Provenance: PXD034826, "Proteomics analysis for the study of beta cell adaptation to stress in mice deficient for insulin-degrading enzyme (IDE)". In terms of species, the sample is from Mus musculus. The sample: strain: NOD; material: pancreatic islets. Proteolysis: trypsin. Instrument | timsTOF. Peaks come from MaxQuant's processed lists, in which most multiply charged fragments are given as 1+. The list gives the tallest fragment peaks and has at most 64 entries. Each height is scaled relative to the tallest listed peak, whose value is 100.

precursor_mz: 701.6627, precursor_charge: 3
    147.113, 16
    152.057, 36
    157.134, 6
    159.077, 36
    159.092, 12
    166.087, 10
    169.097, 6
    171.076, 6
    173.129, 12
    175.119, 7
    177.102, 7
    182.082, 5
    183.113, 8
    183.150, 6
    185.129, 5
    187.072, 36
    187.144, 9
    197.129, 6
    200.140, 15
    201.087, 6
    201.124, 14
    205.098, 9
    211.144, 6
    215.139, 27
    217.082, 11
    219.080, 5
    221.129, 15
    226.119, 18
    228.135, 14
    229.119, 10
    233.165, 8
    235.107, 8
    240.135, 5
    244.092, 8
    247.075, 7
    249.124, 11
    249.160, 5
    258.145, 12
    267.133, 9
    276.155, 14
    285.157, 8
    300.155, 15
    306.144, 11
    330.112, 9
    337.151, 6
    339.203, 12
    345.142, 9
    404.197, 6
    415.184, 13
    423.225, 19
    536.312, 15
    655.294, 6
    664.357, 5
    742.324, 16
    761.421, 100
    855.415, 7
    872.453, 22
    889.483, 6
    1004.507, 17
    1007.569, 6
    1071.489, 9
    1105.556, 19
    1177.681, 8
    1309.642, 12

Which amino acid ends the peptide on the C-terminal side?
Lysine, symbol K.

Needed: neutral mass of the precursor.
Neutral mass: 2101.966 Da; formula: (m/z − 1.00728) × 3.

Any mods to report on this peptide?
Nope.

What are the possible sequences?
DALDMTFGFTDQPQLFEK (prob. 99%)

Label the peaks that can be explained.
m/z 147.11: y1+
m/z 157.13: internal-AL-CO
m/z 159.08: a2+
m/z 177.10: internal-FG-CO
m/z 185.13: internal-AL
m/z 187.07: b2+
m/z 201.12: internal-LD-CO
m/z 205.10: internal-FG
m/z 217.08: internal-TD
m/z 219.08: internal-DM-CO
m/z 221.13: internal-TF-CO
m/z 226.12: internal-QP
m/z 229.12: internal-LD
m/z 244.09: internal-DQ
m/z 247.08: internal-DM
m/z 249.12: internal-TF
m/z 258.15: y2-H2O+
m/z 276.16: y2+
m/z 300.16: b3+
m/z 306.14: internal-TFG
m/z 339.20: internal-PQL
m/z 345.14: internal-TDQ
m/z 415.18: b4+
m/z 423.23: y3+
m/z 536.31: y4+
m/z 761.42: y6+
m/z 872.45: y7-NH3+
m/z 889.48: y7+
m/z 1004.51: y8+
m/z 1105.56: y9+
m/z 1309.64: y11+

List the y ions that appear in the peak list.
y1, y2, y3, y4, y6, y7, y8, y9 and y11.

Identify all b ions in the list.
b2, b3 and b4.

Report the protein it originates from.
Protein disulfide-isomerase A2 (Pdia2, D3Z6P0), residues 199 to 216.